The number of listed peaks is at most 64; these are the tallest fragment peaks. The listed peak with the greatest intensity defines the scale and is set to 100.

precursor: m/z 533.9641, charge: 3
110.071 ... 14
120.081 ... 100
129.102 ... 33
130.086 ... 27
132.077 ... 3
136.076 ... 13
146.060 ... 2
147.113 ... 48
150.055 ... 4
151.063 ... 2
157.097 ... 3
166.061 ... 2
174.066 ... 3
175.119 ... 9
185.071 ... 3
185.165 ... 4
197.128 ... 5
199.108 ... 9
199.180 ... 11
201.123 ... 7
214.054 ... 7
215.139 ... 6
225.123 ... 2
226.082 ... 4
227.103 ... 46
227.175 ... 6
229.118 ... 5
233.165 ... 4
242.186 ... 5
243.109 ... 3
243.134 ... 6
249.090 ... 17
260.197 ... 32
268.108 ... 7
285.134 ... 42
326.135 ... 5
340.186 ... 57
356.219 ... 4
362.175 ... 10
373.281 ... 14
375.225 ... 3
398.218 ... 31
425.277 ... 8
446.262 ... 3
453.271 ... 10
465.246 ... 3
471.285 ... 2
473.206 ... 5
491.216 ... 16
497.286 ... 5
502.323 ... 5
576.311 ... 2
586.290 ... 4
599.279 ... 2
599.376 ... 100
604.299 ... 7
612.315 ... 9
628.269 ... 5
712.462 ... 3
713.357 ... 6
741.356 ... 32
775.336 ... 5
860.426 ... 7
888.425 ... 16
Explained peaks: y1 = 147.113, y2 = 260.197, y3 = 373.281, y4 = 502.323, y5 = 599.376, y6 = 712.462, b2 = 285.134, b3 = 398.218, b4 = 497.286, b5 = 612.315, b6 = 741.356, b7 = 888.425, y1-H2O = 129.102, y1-NH3 = 130.086, y2-H2O = 242.186, b6-H2O 2+ = 362.175, a6 = 713.357, a7 = 860.426, internal-PE-CO = 199.108, internal-LL-CO = 199.180, internal-EL-CO = 215.139, internal-EL-H2O = 225.123, internal-PE = 227.103, internal-LL = 227.175, internal-EL = 243.134, internal-IPE = 340.186, internal-ELL = 356.219, internal-IPEL = 453.271, internal-HIVD = 465.246, internal-VDEF = 491.216, Imm-H = 110.071, Imm-F = 120.081
Sequence: FHIVDEFIPELLK
Posterior probability: 99%
Modified residues: none
Precursor mass error: -0.2 ppm
Share of listed intensity explained: 82%
Bonds covered: 11 of 12
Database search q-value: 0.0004

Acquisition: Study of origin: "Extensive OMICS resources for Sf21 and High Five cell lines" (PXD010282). The study covers Spodoptera frugiperda and Trichoplusia ni. Sample details: strain: Sf21; material: cells; extract: tryptic peptides, high pH reversed-phase prefractionated; method: MaxQuant Andromeda peak list, HCD FTMS. Digestion was done with trypsin. Processing: isotope clusters collapsed and converted to charge 1; other peaks left as measured.